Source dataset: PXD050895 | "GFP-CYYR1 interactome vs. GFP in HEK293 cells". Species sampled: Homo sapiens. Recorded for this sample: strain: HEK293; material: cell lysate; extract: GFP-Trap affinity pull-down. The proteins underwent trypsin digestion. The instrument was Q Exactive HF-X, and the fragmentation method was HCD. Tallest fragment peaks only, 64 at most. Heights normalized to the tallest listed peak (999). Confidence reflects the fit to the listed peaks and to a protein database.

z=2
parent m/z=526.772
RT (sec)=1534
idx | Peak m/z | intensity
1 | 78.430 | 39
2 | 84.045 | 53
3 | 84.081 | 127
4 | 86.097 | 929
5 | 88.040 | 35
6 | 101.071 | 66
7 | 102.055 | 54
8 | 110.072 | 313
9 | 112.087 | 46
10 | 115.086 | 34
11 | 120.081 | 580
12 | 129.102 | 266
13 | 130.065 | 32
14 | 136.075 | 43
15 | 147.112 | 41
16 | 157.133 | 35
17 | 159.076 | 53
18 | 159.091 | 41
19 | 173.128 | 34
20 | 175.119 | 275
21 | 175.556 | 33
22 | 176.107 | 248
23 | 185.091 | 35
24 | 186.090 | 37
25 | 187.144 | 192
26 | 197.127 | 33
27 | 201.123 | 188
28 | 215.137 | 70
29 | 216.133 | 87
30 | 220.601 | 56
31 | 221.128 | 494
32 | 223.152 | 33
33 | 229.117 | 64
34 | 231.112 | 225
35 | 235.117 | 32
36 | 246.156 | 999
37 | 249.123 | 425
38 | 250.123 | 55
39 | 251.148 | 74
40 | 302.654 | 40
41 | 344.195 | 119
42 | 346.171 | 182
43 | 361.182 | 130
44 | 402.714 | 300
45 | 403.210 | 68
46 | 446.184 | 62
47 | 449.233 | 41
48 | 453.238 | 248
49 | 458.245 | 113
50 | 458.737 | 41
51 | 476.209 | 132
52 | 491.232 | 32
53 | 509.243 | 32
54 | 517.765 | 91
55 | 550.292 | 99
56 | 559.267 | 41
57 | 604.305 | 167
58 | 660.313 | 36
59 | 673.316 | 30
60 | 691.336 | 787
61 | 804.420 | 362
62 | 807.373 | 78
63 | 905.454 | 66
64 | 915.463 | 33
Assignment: FNQTLSTNK
Certainty: 80%
Alternative assignments: none in contention
Fragment assignments:
84.045	Imm-Q-NH3
84.081	Imm-K-NH3
86.097	Imm-L/I
101.071	Imm-Q
120.081	Imm-F
129.102	y_1-H2O
147.112	y_1
344.195	y_3-H2O
449.233	y_4
453.238	y_8 2+
517.765	prec-H2O 2+
604.305	b_5
673.316	b_6-H2O
691.336	b_6
905.454	y_8